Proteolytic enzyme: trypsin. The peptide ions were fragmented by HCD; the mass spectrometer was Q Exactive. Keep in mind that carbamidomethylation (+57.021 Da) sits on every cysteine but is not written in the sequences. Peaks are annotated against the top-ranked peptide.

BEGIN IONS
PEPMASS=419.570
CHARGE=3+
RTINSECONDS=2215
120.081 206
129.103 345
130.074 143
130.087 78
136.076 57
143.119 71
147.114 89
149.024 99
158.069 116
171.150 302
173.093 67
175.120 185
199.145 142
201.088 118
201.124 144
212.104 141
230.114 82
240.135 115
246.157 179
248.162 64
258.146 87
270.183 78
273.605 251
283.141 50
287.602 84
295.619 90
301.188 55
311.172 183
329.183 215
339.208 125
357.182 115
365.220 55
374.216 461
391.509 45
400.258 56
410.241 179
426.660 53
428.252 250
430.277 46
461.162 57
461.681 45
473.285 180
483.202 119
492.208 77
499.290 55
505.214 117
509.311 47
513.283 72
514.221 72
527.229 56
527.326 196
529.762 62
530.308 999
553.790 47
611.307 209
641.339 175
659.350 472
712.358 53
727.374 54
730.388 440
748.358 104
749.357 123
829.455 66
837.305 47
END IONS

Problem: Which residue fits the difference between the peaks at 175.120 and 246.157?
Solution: Gap: 71.037 | Match: alanine (A) | Residue mass: 71.037

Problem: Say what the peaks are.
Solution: [(171.15, "a2"), (173.09, "internal AE-28"), (175.12, "y1"), (199.15, "b2"), (201.09, "internal AE"), (212.10, "internal ASA-18"), (230.11, "internal ASA"), (240.14, "internal VAS-18"), (246.16, "y2"), (258.15, "internal VAS"), (270.18, "b3"), (329.18, "internal VASA"), (357.18, "internal VAEG"), (374.22, "y3"), (400.26, "a5"), (410.24, "b5-18"), (428.25, "b5"), (473.29, "y4"), (509.31, "b6-18"), (513.28, "y5-17"), (527.33, "b6"), (530.31, "y5"), (641.34, "y6-18"), (659.35, "y6"), (730.39, "y7"), (829.46, "y8")]

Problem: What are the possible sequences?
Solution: VVASAVAEGVQAR, 0.99

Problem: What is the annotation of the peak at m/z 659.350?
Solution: The ion observed at m/z 659.350 is y6. It represents the last 6 residues (EGVQAR), charge 1+.

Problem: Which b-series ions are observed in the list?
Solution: b2, b3, b5 and b6.